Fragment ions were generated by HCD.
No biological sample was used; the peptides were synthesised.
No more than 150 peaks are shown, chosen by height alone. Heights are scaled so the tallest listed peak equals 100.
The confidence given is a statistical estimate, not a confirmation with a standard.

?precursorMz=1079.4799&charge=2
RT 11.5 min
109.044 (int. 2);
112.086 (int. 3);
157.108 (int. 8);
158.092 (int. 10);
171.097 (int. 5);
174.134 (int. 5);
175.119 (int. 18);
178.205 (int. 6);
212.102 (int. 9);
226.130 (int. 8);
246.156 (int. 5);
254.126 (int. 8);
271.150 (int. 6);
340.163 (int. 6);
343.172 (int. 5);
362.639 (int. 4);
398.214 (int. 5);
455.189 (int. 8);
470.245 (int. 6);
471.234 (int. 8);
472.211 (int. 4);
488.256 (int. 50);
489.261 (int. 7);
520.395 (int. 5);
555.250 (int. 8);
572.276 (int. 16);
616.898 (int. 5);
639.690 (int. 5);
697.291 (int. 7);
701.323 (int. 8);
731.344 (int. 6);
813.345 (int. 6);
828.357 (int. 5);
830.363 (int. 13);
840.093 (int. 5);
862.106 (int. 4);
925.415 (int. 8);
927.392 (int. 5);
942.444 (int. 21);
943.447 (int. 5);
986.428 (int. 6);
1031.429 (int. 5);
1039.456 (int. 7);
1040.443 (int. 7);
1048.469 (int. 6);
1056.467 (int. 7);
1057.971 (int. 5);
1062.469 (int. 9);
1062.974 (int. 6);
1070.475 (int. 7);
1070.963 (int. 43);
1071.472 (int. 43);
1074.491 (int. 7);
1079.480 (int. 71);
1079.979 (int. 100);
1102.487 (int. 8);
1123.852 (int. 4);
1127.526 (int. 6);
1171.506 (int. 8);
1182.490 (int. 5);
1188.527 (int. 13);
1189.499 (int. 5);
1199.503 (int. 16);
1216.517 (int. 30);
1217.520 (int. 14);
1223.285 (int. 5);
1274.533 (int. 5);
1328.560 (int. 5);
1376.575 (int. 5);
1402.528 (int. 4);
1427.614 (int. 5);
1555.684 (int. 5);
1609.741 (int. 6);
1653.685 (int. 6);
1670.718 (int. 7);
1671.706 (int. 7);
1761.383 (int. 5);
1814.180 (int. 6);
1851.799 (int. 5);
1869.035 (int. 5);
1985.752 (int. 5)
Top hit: RNTAEEENSANPNQDQNAR
Certainty: near certain
PTMs: none
Chemical formula: C82H132N32O37
Precursor error: +1.0 ppm
Share of listed intensity explained: 77%
Measured neutral mass: 2156.945 Da
Residues the ladder does not order: R1-N2, T3-E5, N8-S9, P12-N13, Q16-N17
Labelled peaks: 175.119 y1, 246.156 y2, 488.256 y4, 731.344 y6, 942.444 y8, 1056.467 y9, 1127.526 y10, 271.150 b2, 572.276 b5, 701.323 b6, 830.363 b7, 1031.429 b9, 1102.487 b10, 1216.517 b11, 1427.614 b13, 1555.684 b14, 1670.718 b15, 157.108 y1-18, 158.092 y1-17, 343.172 y3-17, 470.245 y4-18, 471.234 y4-17, 828.357 y7-17, 925.415 y8-17, 1039.456 y9-17, 254.126 b2-17, 555.250 b5-17, 813.345 b7-17, 927.392 b8-17, 1199.503 b11-17, 1653.685 b15-17, 1188.527 a11, 1070.475 precursor-18(2+), 1070.963 precursor-17(2+), 1079.480 precursor(2+), 212.102 internal-NP, 340.163 internal-PNQ, 455.189 internal-PNQD, 697.291 internal-PNQDQN, 112.086 Imm-R-17, 489.261 y4 iso1, 943.447 y8 iso1, 1071.472 precursor-17(2+) iso1, 1079.979 precursor(2+) iso1, 1217.520 b11 iso1